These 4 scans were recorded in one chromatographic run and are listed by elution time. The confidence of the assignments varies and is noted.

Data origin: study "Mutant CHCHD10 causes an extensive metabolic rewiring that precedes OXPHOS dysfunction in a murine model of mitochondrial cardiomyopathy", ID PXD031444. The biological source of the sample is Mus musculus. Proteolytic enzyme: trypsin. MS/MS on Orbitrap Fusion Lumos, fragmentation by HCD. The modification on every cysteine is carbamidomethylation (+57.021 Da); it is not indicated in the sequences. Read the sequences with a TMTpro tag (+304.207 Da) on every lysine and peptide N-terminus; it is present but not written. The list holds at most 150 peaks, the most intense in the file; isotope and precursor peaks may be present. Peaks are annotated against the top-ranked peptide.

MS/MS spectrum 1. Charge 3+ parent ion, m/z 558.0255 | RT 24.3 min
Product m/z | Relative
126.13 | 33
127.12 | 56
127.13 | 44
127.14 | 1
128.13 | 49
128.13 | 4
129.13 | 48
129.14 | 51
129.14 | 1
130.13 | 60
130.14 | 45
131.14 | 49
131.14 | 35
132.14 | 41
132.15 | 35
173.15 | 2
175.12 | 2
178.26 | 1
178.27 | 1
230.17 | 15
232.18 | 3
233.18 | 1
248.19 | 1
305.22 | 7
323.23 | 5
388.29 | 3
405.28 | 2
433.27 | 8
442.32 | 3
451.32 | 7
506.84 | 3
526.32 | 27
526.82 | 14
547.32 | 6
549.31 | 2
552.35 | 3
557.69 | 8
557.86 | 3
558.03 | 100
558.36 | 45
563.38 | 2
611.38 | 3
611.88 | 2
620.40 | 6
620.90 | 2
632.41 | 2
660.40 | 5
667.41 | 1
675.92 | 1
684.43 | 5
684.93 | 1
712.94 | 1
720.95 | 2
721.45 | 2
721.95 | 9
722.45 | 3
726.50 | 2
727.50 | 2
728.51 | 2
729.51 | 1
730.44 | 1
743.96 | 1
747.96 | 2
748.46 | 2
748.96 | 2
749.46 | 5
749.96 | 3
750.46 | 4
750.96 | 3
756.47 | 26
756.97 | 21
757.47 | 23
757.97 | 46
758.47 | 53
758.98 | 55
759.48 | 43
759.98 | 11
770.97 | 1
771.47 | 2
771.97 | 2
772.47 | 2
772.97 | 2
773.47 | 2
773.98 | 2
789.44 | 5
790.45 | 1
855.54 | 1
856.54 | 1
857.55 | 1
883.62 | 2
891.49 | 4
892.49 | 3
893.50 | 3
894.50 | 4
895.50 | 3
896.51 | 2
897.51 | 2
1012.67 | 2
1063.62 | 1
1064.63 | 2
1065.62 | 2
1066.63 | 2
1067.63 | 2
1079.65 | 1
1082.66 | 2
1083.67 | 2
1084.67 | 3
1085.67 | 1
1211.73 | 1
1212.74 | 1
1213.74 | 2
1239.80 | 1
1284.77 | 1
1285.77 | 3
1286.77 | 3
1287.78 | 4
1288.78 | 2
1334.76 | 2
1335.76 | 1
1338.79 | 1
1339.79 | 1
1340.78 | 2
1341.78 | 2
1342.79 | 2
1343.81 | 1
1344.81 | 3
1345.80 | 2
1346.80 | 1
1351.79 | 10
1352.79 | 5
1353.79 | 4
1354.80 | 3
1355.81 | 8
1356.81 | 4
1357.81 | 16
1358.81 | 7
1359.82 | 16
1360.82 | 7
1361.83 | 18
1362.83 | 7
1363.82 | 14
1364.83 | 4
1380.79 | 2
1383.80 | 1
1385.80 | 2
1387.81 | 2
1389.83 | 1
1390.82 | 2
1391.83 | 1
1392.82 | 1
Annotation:
y1+ +K: 451.32
y2+ +K: 883.62
y2++: 442.32
y3+ +E: 1012.67
y3++: 506.84
y4++ +L: 563.38
y5+ +N: 1239.80
y5++: 620.40
b2+ +GA: 433.27
b3+ +N: 547.32
b4+ +L: 660.40
b5+ +E: 789.44
b6++ +K: 611.38
a2+: 405.28
a4+: 632.41
precursor-NH3+++: 552.35
precursor+++: 558.03
cleaved tag: 305.22
reporter: 126.13
reporter: 127.12
reporter: 127.13
reporter: 127.14
reporter: 128.13
reporter: 128.13
reporter: 129.13
reporter: 129.14
reporter: 129.14
reporter: 130.13
reporter: 130.14
reporter: 131.14
reporter: 131.14
reporter: 132.14
reporter: 132.15
precursor+++ isotope: 558.36
b6++ isotope: 611.88
y5++ isotope: 620.90
b5+ isotope: 790.45
Peptide matches:
#1 GANLEKK (weak)
#2 GNALEKK (very weak)

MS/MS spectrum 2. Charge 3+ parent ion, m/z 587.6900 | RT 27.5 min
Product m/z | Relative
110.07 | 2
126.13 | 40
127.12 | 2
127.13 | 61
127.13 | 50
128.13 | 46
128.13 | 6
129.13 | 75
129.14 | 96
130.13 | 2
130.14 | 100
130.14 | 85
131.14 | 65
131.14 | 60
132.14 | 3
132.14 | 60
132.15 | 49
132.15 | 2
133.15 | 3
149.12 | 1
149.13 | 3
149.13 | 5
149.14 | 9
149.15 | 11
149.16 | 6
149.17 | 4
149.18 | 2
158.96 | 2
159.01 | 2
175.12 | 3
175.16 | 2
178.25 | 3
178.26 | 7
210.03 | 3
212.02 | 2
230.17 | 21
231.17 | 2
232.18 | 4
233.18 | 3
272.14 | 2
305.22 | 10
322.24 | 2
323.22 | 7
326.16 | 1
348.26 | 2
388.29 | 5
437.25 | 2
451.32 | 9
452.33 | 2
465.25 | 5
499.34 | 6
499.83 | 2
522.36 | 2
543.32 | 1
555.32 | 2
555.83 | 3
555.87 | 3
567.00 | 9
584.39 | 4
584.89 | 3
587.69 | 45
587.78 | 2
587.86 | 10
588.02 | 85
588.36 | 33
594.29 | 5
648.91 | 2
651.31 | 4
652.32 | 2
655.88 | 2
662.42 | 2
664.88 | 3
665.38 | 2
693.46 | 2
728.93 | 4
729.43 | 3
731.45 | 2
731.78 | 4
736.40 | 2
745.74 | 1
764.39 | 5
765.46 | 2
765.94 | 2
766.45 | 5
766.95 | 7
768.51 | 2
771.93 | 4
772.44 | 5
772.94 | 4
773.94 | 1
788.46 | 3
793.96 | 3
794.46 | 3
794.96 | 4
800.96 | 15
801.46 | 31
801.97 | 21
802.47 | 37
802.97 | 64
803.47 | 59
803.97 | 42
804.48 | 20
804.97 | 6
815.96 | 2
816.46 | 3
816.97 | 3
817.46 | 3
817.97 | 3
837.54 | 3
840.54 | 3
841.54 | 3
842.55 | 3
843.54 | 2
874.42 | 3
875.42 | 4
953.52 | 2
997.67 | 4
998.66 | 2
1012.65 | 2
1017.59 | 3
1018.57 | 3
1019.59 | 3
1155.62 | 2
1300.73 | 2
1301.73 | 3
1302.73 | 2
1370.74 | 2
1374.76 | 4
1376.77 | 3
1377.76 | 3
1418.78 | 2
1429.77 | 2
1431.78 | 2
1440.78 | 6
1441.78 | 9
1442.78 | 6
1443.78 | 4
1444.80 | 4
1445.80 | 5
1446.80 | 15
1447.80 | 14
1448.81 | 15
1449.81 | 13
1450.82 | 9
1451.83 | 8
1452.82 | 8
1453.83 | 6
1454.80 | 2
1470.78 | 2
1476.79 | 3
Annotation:
y1+ +K: 451.32
y4+ +GGK: 997.67
y4++: 499.34
y6++ +GI: 584.39
y7++ +E: 648.91
b1+ +C: 465.25
b2+ +E: 594.29
b3+ +G: 651.31
b4+ +I: 764.39
b7++ +GGK: 655.88
a1+: 437.25
a4+: 736.40
precursor+++: 587.69
cleaved tag: 305.22
reporter: 126.13
reporter: 127.12
reporter: 127.13
reporter: 127.13
reporter: 128.13
reporter: 128.13
reporter: 129.13
reporter: 129.14
reporter: 130.13
reporter: 130.14
reporter: 130.14
reporter: 131.14
reporter: 131.14
reporter: 132.14
reporter: 132.14
reporter: 132.15
reporter: 132.15
reporter: 133.15
y1+ isotope: 452.33
y4++ isotope: 499.83
y6++ isotope: 584.89
precursor+++ isotope: 588.02
precursor+++ 2nd isotope: 588.36
b3+ isotope: 652.32
y4+ isotope: 998.66
Peptide matches:
#1 CEGIGGKK (strong)
Error: +2.6 ppm
From protein: DnaJ homolog subfamily A member 4 (Dnaja4, Q9JMC3)
Residues whose order the peaks leave open: G5-K7

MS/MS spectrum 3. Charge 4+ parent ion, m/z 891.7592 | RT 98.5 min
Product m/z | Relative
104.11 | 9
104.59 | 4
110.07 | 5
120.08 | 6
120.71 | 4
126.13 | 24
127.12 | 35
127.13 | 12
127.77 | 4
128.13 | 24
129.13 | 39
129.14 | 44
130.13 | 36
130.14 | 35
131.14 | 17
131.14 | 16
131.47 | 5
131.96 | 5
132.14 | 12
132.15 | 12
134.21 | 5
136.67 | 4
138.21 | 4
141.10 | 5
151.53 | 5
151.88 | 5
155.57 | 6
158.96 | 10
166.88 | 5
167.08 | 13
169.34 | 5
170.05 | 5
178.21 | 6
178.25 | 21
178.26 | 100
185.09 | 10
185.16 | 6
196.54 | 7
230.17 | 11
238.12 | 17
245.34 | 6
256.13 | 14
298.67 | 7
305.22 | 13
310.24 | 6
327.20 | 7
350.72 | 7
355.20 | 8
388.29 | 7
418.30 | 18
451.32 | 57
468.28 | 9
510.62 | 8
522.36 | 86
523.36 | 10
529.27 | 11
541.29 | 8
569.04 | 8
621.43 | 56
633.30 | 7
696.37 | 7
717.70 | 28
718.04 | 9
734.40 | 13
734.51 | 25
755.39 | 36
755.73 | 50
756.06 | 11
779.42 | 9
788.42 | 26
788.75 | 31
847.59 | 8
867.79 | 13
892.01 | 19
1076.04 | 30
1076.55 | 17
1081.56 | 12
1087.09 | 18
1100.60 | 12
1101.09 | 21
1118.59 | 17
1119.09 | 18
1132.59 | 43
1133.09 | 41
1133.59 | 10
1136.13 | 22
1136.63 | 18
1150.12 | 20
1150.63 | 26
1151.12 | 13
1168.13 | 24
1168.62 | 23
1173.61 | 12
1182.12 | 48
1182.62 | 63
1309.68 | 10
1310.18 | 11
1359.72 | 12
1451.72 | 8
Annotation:
y1+ +K: 451.32
y2+ +A: 522.36
y3+ +V: 621.43
y4+ +I: 734.51
y5+ +L: 847.59
b7+: 1081.56
b7++: 541.29
b16++: 1076.04
b16+++: 717.70
b17++ +L: 1132.59
b17+++: 755.39
b18++ +V: 1182.12
b18+++: 788.42
b21++ +PSA: 1309.68
b18-NH3++: 1173.61
int PS-H2O: 167.08
int PS: 185.09
int PSA-H2O: 238.12
int PSA: 256.13
int VPSA: 355.20
imm F: 120.08
cleaved tag: 305.22
reporter: 126.13
reporter: 127.12
reporter: 127.13
reporter: 128.13
reporter: 129.13
reporter: 129.14
reporter: 130.13
reporter: 130.14
reporter: 131.14
reporter: 131.14
reporter: 132.14
reporter: 132.15
y2+ isotope: 523.36
b16+++ isotope: 718.04
b17+++ isotope: 755.73
b17+++ 2nd isotope: 756.06
b18+++ isotope: 788.75
b16++ isotope: 1076.55
b17++ isotope: 1133.09
b17++ 2nd isotope: 1133.59
b18++ isotope: 1182.62
b21++ isotope: 1310.18
Peptide matches:
#1 RAFSEADM[Oxidation]ERPLQELGLVPSAVLIVAK (strong)
Error: +1.0 ppm
From protein: UBX domain-containing protein 1 (Ubxn1, Q922Y1)
Residues whose order the peaks leave open: R1-D7, M8-G16, P19-A21

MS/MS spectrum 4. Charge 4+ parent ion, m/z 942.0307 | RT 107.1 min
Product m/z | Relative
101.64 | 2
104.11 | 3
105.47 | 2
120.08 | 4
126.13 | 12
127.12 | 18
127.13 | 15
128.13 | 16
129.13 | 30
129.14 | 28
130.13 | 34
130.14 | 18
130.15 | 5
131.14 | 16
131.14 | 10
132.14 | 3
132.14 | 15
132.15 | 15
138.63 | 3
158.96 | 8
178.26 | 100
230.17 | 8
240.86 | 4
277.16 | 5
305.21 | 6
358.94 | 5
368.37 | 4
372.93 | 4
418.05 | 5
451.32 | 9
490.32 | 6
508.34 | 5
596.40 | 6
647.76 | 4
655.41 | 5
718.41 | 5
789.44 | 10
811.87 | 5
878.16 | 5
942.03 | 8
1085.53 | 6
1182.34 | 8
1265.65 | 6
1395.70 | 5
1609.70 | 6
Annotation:
y1+ +K: 451.32
y2+ +G: 508.34
y3+ +F: 655.41
y8+: 1265.65
b3++ +LKE: 490.32
b5++ +IV: 596.40
precursor++++: 942.03
imm F: 120.08
cleaved tag: 305.21
reporter: 126.13
reporter: 127.12
reporter: 127.13
reporter: 128.13
reporter: 129.13
reporter: 129.14
reporter: 130.13
reporter: 130.14
reporter: 130.15
reporter: 131.14
reporter: 131.14
reporter: 132.14
reporter: 132.14
reporter: 132.15
Peptide matches:
#1 LKEIVADSDVM[Oxidation]LKEGYENFFGK (strong)
Error: +2.2 ppm
Residues whose order the peaks leave open: L1-E3, I4-V5, A6-E14, G15-F19